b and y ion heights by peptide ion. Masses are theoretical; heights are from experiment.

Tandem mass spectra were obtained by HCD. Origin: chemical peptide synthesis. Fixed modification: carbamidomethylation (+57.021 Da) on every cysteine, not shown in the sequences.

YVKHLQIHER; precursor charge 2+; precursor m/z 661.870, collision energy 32
175.119(26) y1
263.139(8) b2
304.162(8) y2
441.220(17) y3
466.757(74) y7^2
510.293(30) b8^2
528.293(4) b4
530.804(86) y8^2
554.305(17) y4
580.338(12) y9^2
641.377(12) b5
682.363(40) y5
795.447(65) y6
882.520(5) b7
932.506(100) y7
1060.601(38) y8
1159.669(4) y9

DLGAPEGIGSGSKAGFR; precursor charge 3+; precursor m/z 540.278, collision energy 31
175.119(3) y1
229.118(19) b2
286.140(34) b3
357.177(7) b4
379.209(2) y3
433.728(3) y9^2
450.246(3) y4
490.270(2) y10^2
518.780(17) y11^2
583.302(9) y12^2
631.828(100) y13^2
665.373(2) y6
667.347(5) y14^2
695.857(24) y15^2
722.394(4) y7
809.426(5) y8
866.448(24) y9
979.532(3) y10
1036.553(10) y11
1165.596(3) y12

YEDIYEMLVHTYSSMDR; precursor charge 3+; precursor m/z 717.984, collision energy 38
175.119(49) y1
290.146(3) y2
293.113(100) b2
408.140(56) b3
421.186(2) y3
498.714(22) y8^2
508.218(6) y4
521.224(23) b4
548.248(3) y9^2
595.250(17) y5
670.310(4) y11^2
758.314(26) y6
816.363(9) y13^2
859.361(65) y7
996.420(82) y8
1095.489(37) y9
1208.573(15) y10
1339.613(10) y11
1468.656(3) y12

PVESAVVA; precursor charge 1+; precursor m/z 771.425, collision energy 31
189.123(4) y2
197.128(38) b2
326.171(80) b3
413.203(29) b4
484.240(100) b5
583.309(87) b6
682.377(13) b7